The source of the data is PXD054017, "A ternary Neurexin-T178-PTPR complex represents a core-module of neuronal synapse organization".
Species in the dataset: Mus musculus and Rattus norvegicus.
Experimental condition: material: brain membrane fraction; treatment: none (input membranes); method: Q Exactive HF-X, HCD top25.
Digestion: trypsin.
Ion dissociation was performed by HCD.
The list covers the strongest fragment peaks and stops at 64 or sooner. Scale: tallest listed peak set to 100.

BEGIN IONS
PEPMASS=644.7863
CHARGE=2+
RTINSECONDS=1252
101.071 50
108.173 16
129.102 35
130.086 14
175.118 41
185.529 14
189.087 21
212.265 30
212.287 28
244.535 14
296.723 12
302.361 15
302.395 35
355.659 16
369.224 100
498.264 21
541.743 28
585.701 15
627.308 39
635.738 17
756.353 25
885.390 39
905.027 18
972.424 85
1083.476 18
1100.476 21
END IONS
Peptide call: TSQSEEEEPPR
Posterior probability: 99%
Modifications: none
Error: +0.1 ppm
Explained intensity: 61%
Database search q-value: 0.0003
Measured neutral mass: 1287.558 Da
Order not fixed by the main ion series: T1-S2
Peak assignments: imm Q = 101.071; y(1) = 175.118; b(2) = 189.087; y(3) = 369.224; y(4) = 498.264; y(9)-H2O++ = 541.743; y(5) = 627.308; y(6) = 756.353; y(7) = 885.390; y(8) = 972.424; y(9) = 1100.476